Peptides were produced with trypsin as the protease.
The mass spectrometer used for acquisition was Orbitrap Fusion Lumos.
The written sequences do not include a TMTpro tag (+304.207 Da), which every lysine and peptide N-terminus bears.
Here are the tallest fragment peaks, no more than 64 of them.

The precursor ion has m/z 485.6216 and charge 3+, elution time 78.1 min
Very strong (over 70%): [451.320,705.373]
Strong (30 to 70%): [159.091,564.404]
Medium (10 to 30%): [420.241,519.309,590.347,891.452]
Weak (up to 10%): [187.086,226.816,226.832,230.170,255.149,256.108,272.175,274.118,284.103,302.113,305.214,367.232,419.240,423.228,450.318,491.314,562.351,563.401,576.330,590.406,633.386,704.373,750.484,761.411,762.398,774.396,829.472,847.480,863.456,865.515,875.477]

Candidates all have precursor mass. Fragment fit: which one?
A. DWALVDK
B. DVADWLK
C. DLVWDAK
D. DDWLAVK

B.

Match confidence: very strong
Assigned peaks: 451.32: y1, 564.40: y2, 750.48: y3, 865.52: y4, 420.24: b1, 519.31: b2, 590.35: b3, 705.37: b4, 891.45: b5, 367.23: y3-NH3^2, 491.31: a2, 562.35: a3, 863.46: a5, 274.12: internal-DW-CO, 302.11: internal-DW, 159.09: immonium W, 305.21: tag ion